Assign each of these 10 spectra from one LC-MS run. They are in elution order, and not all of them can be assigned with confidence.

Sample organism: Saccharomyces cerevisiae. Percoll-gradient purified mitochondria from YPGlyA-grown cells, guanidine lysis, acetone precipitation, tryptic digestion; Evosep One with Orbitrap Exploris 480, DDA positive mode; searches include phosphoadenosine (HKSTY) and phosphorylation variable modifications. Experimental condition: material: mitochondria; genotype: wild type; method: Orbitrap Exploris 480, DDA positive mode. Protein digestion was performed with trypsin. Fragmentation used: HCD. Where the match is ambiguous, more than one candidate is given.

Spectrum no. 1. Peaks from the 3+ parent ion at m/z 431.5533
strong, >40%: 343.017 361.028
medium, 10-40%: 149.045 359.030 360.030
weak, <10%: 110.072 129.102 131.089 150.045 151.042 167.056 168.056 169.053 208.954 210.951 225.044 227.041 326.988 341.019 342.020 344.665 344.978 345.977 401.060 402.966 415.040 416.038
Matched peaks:
* 110.07 = H immonium
* 129.10 = y1-H2O
* 344.67 = b6++
What it could be:
* HGINHEYPPTK, 60%
* anything else, 40%
Neutral mass: 1291.638 Da

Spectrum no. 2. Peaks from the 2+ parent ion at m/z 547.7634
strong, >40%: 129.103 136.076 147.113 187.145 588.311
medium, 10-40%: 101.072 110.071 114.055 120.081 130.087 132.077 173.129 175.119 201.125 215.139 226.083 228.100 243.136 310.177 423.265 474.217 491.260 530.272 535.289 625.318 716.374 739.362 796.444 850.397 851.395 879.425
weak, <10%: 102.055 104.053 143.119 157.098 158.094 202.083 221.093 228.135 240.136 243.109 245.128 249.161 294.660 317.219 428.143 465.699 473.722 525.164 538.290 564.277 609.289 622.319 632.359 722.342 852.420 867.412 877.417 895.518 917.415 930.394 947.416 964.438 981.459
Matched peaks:
* 101.07 = Q immonium
* 114.06 = b1
* 129.10 = y1-H2O
* 130.09 = y1-NH3
* 136.08 = Y immonium
* 147.11 = y1
* 228.10 = b2
* 310.18 = y2
* 423.27 = y3
* 538.29 = y4
* 625.32 = y5
* 722.34 = y6-NH3
* 739.36 = y6
* 850.40 = y7-NH3
* 867.41 = y7
* 930.39 = b8-H2O
* 964.44 = y8-NH3
* 981.46 = y8
What it could be:
* [Acetyl]-ANQNSDLYK, 99%
Neutral mass: 1093.512 Da

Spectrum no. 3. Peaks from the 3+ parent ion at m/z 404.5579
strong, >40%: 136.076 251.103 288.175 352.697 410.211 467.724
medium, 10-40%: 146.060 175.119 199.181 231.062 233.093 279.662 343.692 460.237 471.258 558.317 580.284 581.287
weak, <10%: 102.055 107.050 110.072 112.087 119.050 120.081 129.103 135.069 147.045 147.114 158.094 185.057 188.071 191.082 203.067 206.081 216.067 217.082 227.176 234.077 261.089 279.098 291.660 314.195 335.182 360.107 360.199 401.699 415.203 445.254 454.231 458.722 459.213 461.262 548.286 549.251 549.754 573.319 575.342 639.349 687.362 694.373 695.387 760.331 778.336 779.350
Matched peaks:
* 112.09 = R-NH3 immonium
* 158.09 = y1-NH3
* 175.12 = y1
* 454.23 = b4-NH3
* 460.24 = y4
* 471.26 = b4
* 573.32 = y5
* 639.35 = b6
What it could be:
* KLDNPAIGPMR, 90%
Neutral mass: 1210.652 Da

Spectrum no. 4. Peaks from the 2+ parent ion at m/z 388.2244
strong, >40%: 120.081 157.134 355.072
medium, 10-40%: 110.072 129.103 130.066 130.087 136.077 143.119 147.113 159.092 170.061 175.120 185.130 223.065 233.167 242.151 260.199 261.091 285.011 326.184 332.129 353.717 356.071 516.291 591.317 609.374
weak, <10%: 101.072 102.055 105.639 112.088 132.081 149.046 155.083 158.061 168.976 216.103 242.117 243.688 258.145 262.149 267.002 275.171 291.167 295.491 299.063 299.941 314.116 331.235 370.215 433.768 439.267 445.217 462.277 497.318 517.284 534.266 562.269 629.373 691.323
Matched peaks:
* 102.06 = E immonium
* 129.10 = y1-H2O
* 130.09 = y1-NH3
* 147.11 = y1
* 157.13 = a2
* 185.13 = b2
* 260.20 = y2
* 314.12 = int. EMA-H2O
* 331.24 = y3
* 332.13 = int. EMA
* 445.22 = b4
* 462.28 = y4
* 591.32 = y5
What it could be:
* AIEMALK, 98%
Neutral mass: 774.434 Da

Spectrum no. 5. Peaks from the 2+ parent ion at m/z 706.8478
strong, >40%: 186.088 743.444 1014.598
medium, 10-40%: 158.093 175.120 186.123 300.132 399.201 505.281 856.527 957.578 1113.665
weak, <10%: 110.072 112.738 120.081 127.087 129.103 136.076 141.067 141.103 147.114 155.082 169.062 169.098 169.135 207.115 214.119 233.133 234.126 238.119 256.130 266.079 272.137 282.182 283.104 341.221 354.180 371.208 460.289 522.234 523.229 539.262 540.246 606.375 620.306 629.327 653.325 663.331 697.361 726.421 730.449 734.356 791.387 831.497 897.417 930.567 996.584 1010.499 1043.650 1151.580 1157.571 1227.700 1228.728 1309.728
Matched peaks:
* 120.08 = F immonium
* 127.09 = a2
* 129.10 = y1-H2O
* 136.08 = Y immonium
* 147.11 = y1
* 155.08 = b2
* 238.12 = b3-H2O
* 256.13 = b3
* 505.28 = y4
* 620.31 = y5
* 734.36 = y6
* 897.42 = y7
* 1010.50 = y8
* 1157.57 = y9
What it could be:
* GPTFIYNDPNFK, 90%
Neutral mass: 1411.681 Da

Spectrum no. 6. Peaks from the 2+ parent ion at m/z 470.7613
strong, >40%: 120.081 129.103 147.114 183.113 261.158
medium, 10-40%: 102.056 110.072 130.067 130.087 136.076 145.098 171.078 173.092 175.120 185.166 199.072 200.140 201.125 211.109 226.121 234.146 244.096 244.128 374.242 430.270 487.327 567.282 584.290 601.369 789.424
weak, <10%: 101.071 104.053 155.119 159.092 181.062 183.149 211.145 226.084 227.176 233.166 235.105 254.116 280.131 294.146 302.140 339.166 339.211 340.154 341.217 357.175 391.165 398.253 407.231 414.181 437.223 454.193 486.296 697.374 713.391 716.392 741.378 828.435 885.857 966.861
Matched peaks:
* 101.07 = Q immonium
* 102.06 = E immonium
* 129.10 = y1-H2O
* 130.09 = y1-NH3
* 147.11 = y1
* 183.11 = a2
* 211.11 = b2
* 244.13 = y2-NH3
* 261.16 = y2
* 340.15 = b3
* 374.24 = y3
* 454.19 = b4
* 487.33 = y4
* 567.28 = b5
* 601.37 = y5
* 713.39 = y6-NH3
What it could be:
* [Gln->pyro-Glu]-QVENLLNK, 99%
Neutral mass: 939.508 Da

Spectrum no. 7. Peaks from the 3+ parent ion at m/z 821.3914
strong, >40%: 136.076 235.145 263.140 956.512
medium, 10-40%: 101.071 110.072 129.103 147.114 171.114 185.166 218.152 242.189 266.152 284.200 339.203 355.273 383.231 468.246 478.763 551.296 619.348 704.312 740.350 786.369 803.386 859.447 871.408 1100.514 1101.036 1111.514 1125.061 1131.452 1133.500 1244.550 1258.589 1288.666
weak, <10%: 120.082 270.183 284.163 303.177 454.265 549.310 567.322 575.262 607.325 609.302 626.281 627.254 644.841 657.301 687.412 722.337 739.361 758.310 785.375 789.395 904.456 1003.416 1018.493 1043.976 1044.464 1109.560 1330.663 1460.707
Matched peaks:
* 101.07 = Q immonium
* 110.07 = H immonium
* 129.10 = y1-H2O
* 136.08 = Y immonium
* 147.11 = y1
* 218.15 = y2
* 235.15 = a2
* 263.14 = b2
* 478.76 = y9++
* 626.28 = int. PGDLNE
* 687.41 = y6
* 722.34 = y13-NH3++
* 859.45 = y8
* 956.51 = y9
* 1043.98 = y19++
* 1100.51 = y20++
* 1133.50 = b10
* 1460.71 = y13
What it could be:
* VYLSGDVHMMMNQPGDLNEIAK, 90%
Neutral mass: 2461.152 Da

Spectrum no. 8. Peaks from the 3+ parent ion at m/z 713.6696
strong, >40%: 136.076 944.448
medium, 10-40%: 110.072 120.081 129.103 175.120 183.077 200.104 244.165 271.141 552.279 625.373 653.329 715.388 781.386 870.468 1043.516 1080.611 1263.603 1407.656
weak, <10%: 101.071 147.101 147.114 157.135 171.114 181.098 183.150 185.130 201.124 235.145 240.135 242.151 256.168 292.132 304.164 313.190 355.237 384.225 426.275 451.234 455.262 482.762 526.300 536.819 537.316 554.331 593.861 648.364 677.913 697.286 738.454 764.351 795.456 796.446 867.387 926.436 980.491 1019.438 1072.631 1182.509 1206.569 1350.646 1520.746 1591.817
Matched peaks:
* 110.07 = H immonium
* 120.08 = F immonium
* 129.10 = y1-H2O
* 136.08 = Y immonium
* 147.11 = y1
* 242.15 = y4-H2O++
* 244.17 = y2
* 355.24 = y3-NH3
* 552.28 = y8-H2O++
* 648.36 = y5
* 795.46 = y6
What it could be:
* INDFHDEFYYFFEKPK, 90%
Neutral mass: 2137.987 Da

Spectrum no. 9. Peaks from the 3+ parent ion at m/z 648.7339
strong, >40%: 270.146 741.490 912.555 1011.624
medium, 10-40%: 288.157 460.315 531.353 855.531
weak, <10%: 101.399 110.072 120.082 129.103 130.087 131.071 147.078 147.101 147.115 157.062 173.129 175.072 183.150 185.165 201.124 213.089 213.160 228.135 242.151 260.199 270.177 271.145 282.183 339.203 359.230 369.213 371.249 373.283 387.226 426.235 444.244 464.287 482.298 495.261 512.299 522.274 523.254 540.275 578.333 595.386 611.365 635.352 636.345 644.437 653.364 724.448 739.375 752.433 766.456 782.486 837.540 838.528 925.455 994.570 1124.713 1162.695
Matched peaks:
* 110.07 = H immonium
* 512.30 = y4
* 611.37 = y5
* 724.45 = y6
* 782.49 = b7
* 837.54 = y7
* 994.57 = b9
* 1162.70 = y10
What it could be:
* KDVVVQLPDILIVHLSR, 90%
Neutral mass: 1943.180 Da

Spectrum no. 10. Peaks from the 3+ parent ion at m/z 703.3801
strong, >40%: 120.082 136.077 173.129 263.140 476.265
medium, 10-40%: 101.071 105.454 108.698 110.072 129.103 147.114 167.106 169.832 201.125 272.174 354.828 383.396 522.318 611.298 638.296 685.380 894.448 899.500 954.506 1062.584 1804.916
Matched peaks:
* 110.07 = H immonium
* 120.08 = F immonium
* 136.08 = Y immonium
* 173.13 = a2
* 201.13 = b2
* 272.17 = y2
* 522.32 = y4
* 685.38 = y5
* 899.50 = y7
* 954.51 = y15++
* 1062.58 = y8
What it could be:
* SIIDFIDKNYTLYHIPR, 90%
Neutral mass: 2107.118 Da